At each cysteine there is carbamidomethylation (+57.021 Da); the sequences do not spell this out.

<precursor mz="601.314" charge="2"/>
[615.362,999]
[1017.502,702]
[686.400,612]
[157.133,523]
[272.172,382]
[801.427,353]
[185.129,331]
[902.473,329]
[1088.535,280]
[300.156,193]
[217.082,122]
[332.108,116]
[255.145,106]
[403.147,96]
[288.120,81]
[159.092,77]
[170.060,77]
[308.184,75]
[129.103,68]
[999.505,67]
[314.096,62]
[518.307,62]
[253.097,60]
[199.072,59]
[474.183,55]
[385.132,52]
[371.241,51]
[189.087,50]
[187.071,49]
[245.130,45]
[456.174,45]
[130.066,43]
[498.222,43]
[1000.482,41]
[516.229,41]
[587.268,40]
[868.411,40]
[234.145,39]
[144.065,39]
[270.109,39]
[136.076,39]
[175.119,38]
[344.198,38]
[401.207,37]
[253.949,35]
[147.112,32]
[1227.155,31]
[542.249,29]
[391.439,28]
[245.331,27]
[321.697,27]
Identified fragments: 157.133 [a2]; 175.119 [y1]; 185.129 [b2]; 187.071 [AD internal]; 189.087 [DT-CO internal]; 199.072 [DT-H2O internal]; 217.082 [DT internal]; 245.130 [PF internal]; 255.145 [y2-NH3]; 270.109 [ADT-H2O internal]; 272.172 [y2]; 288.120 [ADT internal]; 300.156 [b3]; 308.184 [y5^2]; 314.096 [DTD-H2O internal]; 332.108 [DTD internal]; 344.198 [PFV internal]; 371.241 [y3]; 401.207 [b4]; 403.147 [ADTD internal]; 498.222 [b5-H2O]; 516.229 [b5]; 518.307 [y4]; 587.268 [b6]; 615.362 [y5]; 686.400 [y6]; 801.427 [y7]; 902.473 [y8]; 1000.482 [y9-NH3]; 1017.502 [y9]; 1088.535 [y10]
ID: LADTDAPFVPR
Assignment confidence: 0.99
Explained intensity: 87%; Bonds covered: 10 of 10; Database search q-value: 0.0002; Protein: Vitellogenin (RvY_01073-1, A0A1D1UL42); Protein positions: 802-812; Taxon: Ramazzottius varieornatus; Measured neutral mass: 1200.613 Da

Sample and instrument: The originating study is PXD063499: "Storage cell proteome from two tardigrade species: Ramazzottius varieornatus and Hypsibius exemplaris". The study's record names Ramazzottius varieornatus and Hypsibius exemplaris. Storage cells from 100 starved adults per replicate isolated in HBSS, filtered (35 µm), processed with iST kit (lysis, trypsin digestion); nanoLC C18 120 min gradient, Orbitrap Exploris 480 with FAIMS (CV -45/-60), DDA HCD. Sample details: material: storage cells; treatment: starved 48 h. Digestion protease: trypsin. Instrument: Orbitrap Exploris 480, HCD.